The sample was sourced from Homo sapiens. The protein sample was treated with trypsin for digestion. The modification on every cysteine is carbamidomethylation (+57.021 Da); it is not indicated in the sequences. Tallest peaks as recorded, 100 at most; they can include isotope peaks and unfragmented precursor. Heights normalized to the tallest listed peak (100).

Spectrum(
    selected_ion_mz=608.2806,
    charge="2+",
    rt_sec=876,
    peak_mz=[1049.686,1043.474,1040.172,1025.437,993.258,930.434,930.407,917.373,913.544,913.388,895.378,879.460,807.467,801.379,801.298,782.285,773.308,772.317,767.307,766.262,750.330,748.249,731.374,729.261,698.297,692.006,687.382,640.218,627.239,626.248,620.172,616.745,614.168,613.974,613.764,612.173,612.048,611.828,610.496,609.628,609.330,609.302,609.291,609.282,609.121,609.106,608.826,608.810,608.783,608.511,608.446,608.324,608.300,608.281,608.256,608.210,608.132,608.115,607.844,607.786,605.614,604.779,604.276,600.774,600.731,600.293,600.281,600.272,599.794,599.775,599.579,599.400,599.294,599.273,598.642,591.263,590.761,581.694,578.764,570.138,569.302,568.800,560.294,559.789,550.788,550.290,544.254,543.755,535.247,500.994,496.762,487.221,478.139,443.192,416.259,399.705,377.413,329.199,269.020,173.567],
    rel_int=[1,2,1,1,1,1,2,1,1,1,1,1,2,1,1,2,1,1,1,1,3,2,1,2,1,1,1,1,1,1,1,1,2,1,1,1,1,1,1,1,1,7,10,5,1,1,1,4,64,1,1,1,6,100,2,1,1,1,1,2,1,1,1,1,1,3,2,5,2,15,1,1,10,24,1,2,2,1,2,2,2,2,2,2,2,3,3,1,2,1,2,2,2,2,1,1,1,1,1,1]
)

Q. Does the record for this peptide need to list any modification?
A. Yes, record phosphorylation on Y3.

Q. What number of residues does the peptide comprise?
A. A total of 9 residues.

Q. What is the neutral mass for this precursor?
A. Mass (neutral) 1214.547 Da, computed as (m/z − 1.00728) × 2.

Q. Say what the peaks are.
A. 416.26 y3 +IQR; 687.38 y6 +EAA; 930.41 y7 +Y[Phospho]; 543.76 y8^2 +R; 729.26 b5; 913.39 b7 +AI; 535.25 y8-17^2; 640.22 b4-18; 782.29 b6-18; 895.38 b7-18; 599.27 p-18^2; 608.28 p^2

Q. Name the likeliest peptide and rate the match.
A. ERY[Phospho]EAAIQR
Assignment confidence: very strong, 99%

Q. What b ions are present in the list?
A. b5 and b7.

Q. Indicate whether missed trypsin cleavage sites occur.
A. 1, after R2.